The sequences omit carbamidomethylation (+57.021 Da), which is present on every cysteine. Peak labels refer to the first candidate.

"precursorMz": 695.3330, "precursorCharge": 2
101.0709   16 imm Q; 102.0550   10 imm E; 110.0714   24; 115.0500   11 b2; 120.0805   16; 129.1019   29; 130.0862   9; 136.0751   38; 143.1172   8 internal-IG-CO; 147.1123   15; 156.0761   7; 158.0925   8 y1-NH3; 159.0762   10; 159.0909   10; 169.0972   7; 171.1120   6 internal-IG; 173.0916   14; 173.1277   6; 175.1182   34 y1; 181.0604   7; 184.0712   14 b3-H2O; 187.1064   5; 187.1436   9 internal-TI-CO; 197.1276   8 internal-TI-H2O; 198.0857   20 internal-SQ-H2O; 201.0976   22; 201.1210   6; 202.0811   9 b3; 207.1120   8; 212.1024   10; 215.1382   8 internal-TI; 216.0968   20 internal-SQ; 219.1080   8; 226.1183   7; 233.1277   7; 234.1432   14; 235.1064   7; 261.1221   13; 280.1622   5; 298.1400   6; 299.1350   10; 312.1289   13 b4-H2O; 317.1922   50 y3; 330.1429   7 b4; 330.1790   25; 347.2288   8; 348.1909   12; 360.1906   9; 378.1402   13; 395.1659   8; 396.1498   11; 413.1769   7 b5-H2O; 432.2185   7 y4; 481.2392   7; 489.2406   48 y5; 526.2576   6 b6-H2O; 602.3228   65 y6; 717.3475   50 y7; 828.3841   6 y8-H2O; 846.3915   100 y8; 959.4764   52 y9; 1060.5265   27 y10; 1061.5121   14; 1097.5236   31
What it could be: {"GGSQTIEDIGDAAR": "99%"}
Modified residues: none
Molecular formula: C55H92N18O24
Calculated monoisotopic mass: 1388.6532 Da
Intensity explained: 57%
Backbone bonds with an ion: 11 of 13
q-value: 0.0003

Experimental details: Protein digestion was performed with trypsin. Instrument used: Q Exactive. Fragment peaks have been charge-reduced to 1+ wherever their charge could be determined.